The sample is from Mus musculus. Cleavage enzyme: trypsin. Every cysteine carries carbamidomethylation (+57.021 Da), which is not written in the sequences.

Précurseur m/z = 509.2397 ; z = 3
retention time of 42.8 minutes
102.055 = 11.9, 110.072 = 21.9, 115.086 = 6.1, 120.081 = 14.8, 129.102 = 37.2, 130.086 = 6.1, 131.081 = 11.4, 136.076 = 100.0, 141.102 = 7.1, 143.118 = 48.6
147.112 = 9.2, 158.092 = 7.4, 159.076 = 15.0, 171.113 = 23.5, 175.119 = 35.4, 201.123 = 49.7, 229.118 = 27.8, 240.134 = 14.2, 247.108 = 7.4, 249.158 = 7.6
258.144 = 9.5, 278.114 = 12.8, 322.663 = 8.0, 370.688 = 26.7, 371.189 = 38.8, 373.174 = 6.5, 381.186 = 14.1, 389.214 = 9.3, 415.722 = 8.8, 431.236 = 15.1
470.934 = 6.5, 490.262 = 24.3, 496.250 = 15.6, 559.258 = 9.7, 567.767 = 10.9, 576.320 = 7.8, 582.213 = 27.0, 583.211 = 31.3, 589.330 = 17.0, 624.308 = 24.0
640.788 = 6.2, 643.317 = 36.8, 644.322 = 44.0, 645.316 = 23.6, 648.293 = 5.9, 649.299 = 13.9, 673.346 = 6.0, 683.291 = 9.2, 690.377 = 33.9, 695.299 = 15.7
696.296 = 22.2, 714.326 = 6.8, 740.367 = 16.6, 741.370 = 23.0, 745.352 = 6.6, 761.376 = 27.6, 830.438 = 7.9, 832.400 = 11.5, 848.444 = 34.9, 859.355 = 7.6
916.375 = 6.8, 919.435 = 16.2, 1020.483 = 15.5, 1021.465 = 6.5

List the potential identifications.
VEYNTSAHQSSFR
Match confidence: firm
Other contenders: n/a

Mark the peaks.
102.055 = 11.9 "immonium E", 110.072 = 21.9 "immonium H", 115.086 = 6.1 "n/a", 120.081 = 14.8 "immonium F", 129.102 = 37.2 "n/a", 130.086 = 6.1 "n/a", 131.081 = 11.4 "n/a", 136.076 = 100.0 "immonium Y", 141.102 = 7.1 "n/a", 143.118 = 48.6 "n/a"
147.112 = 9.2 "n/a", 158.092 = 7.4 "y1-NH3", 159.076 = 15.0 "n/a", 171.113 = 23.5 "n/a", 175.119 = 35.4 "y1", 201.123 = 49.7 "a2", 229.118 = 27.8 "b2", 240.134 = 14.2 "n/a", 247.108 = 7.4 "n/a", 249.158 = 7.6 "n/a"
258.144 = 9.5 "n/a", 278.114 = 12.8 "n/a", 322.663 = 8.0 "n/a", 370.688 = 26.7 "n/a", 371.189 = 38.8 "n/a", 373.174 = 6.5 "n/a", 381.186 = 14.1 "y6^2+", 389.214 = 9.3 "n/a", 415.722 = 8.8 "n/a", 431.236 = 15.1 "n/a"
470.934 = 6.5 "n/a", 490.262 = 24.3 "n/a", 496.250 = 15.6 "y4", 559.258 = 9.7 "n/a", 567.767 = 10.9 "y10^2+", 576.320 = 7.8 "n/a", 582.213 = 27.0 "n/a", 583.211 = 31.3 "n/a", 589.330 = 17.0 "n/a", 624.308 = 24.0 "y5"
640.788 = 6.2 "y11-NH3^2+", 643.317 = 36.8 "n/a", 644.322 = 44.0 "n/a", 645.316 = 23.6 "n/a", 648.293 = 5.9 "n/a", 649.299 = 13.9 "y11^2+", 673.346 = 6.0 "n/a", 683.291 = 9.2 "n/a", 690.377 = 33.9 "n/a", 695.299 = 15.7 "n/a"
696.296 = 22.2 "n/a", 714.326 = 6.8 "n/a", 740.367 = 16.6 "n/a", 741.370 = 23.0 "n/a", 745.352 = 6.6 "n/a", 761.376 = 27.6 "n/a", 830.438 = 7.9 "n/a", 832.400 = 11.5 "y7", 848.444 = 34.9 "n/a", 859.355 = 7.6 "n/a"
916.375 = 6.8 "n/a", 919.435 = 16.2 "y8", 1020.483 = 15.5 "y9", 1021.465 = 6.5 "n/a"
Further peaks fit a co-eluting peptide: GLSATVTGGQK, 2+, precursor 509.78. Ions: 147.112 y1 | 171.113 b2 | 258.144 b3 | 389.214 y4 | 490.262 y5 | 589.330 y6 | 690.377 y7 | 848.444 y9